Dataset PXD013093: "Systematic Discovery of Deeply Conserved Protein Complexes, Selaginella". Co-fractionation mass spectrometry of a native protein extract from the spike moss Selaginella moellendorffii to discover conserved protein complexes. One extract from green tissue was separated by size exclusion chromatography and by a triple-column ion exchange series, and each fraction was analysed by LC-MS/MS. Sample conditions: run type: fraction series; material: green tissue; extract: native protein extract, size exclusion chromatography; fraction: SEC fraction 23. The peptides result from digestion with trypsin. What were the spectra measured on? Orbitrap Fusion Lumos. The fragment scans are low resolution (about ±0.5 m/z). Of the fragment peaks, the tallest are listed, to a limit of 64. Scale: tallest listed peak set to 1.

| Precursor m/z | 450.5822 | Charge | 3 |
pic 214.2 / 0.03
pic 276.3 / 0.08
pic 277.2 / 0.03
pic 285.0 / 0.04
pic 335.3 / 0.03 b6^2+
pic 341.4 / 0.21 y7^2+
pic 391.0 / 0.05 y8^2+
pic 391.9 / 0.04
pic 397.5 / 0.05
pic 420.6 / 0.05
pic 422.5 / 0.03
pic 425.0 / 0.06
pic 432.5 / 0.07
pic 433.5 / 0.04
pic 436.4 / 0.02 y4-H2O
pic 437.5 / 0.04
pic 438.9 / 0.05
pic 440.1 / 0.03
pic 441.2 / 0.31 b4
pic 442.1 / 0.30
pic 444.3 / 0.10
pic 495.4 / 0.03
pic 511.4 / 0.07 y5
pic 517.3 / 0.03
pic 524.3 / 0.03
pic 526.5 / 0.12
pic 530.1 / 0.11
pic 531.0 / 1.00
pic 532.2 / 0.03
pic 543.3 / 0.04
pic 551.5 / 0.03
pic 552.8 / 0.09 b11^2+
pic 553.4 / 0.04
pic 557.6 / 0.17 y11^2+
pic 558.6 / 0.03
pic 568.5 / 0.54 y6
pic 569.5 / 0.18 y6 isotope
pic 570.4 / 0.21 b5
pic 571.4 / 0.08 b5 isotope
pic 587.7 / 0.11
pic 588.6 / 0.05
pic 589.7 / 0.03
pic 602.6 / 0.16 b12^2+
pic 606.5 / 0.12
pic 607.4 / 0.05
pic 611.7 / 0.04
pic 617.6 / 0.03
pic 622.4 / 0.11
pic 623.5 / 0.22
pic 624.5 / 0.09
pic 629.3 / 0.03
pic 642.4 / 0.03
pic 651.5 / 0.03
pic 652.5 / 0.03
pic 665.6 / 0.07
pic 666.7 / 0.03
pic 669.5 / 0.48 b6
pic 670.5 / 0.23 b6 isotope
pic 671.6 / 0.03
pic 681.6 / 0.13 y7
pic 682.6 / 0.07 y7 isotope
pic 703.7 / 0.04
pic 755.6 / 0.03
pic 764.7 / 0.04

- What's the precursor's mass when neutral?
  Evaluating 3 × (m/z − 1.00728) gives 1348.725 Da.

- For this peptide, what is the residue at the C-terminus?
  It is lysine (K).

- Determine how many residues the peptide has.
  The peptide is 13 residues long.

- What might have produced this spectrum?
  HVFGEVLGGHAVK
Assignment confidence: 99%

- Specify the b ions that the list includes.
  b4, b5, b6, b11 and b12.

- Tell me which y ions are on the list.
  y5, y6, y7, y8 and y11.